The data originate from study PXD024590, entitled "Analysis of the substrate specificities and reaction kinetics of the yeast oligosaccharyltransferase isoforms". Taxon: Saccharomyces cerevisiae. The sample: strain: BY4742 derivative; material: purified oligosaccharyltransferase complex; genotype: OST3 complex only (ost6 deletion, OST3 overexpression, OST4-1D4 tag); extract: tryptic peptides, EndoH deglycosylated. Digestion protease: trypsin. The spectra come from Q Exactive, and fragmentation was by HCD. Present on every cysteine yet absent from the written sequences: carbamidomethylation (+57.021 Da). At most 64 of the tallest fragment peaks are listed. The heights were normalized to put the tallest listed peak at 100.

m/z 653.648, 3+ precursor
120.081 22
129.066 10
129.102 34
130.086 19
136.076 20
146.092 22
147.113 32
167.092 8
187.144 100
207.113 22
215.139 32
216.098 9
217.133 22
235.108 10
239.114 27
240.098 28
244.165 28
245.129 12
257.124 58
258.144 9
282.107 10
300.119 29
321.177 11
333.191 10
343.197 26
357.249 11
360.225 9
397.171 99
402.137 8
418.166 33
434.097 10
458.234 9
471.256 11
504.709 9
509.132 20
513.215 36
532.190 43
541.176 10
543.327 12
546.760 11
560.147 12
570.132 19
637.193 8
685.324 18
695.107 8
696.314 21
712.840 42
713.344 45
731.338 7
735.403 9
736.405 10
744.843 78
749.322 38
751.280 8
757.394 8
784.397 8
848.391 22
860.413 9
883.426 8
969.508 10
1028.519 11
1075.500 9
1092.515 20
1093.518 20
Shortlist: {"TLQQPPSDPFVGSM[Oxidation]HSSK": "99%"}
PTMs: oxidation on M14
Formula: C84H131N23O29S
Calculated monoisotopic mass: 1957.9204 Da
Matched intensity: 55%
Cleavages seen: 10 of 17
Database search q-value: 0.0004
Protein's organism: Saccharomyces cerevisiae
Measured neutral mass: 1957.922 Da
Peaks accounted for:
- 187.144: a2
- 397.171: internal-PPSD
- 744.843: y14(2+)
- 713.344: y14-CH4SO(2+) 13C
- 712.840: y14-CH4SO(2+)
- 749.322: y7
- 129.102: y1-H2O
- 215.139: b2
- 147.113: y1
- 300.119: internal-PSD
- 343.197: b3
- 120.081: F immonium
- 848.391: y8
- 696.314: y13(2+)
- 1093.518: y10 13C
- 1092.515: y10
- 130.086: y1-NH3
- 685.324: y7-CH4SO
- 1028.519: y10-CH4SO
- 546.760: y10(2+)
- 321.177: y3
- 471.256: b4
- 282.107: internal-PSD-H2O
- 458.234: y4
- 784.397: y8-CH4SO